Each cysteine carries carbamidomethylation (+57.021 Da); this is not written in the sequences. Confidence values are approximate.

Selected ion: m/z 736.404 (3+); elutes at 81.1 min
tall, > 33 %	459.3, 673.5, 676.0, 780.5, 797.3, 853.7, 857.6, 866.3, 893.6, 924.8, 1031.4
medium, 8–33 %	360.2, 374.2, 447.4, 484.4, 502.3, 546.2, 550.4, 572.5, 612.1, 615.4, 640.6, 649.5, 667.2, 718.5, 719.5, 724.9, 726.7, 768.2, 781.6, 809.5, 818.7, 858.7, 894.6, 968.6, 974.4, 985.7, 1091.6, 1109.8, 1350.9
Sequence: DKENATTADYLKELLIQ[+0.9840]IK - moderate
Measured neutral mass: 2206.190 Da
Marked peaks: b18++ 1031.4, b15++ 853.7, y7 857.6, b12++ 676.0, b14++ 797.3, b17++ 974.4, y12++ 724.9, y8 985.7, y4 502.3, y5 615.4, b10-H2O++ 546.2, b11++ 612.1, y7 13C 858.7, y8-NH3 968.6, y4-H2O or y8-H2O++ 484.4

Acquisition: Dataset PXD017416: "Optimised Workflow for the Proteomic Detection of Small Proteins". Species of origin: Bacillus subtilis subsp. subtilis str. 168. Peptides were generated by digestion with trypsin. The technique used to fragment the peptides was CID. Fragment tolerance: 0.5 m/z.